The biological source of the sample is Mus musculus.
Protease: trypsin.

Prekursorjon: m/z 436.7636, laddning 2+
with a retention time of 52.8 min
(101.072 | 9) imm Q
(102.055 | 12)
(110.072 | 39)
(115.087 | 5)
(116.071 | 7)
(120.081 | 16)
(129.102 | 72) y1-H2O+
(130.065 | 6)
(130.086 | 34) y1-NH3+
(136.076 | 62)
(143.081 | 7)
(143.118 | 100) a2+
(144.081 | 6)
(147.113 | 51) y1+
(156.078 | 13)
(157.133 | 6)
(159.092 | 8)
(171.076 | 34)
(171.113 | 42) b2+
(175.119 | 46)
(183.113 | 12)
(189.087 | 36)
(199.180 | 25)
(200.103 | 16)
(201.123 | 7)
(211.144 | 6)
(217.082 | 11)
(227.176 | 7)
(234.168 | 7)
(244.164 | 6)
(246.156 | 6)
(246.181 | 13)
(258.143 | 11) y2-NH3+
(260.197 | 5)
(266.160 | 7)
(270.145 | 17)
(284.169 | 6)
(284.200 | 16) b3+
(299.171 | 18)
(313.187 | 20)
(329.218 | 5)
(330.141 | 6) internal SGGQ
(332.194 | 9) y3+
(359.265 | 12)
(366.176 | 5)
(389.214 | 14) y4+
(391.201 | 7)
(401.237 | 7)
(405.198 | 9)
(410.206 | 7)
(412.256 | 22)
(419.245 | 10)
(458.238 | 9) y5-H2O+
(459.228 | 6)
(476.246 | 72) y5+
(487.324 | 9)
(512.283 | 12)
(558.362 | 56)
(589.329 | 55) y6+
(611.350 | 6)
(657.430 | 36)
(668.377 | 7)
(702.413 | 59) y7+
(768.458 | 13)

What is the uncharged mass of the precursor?
(m/z − 1.00728) × 2 = 871.513 Da.

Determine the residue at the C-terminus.
Lysine (K).

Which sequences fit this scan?
GILLSGGQK (prob. 0.99)

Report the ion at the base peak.
The peak at m/z 143.118 is a2+: the first 2 residues (GI), charge 1+, minus CO.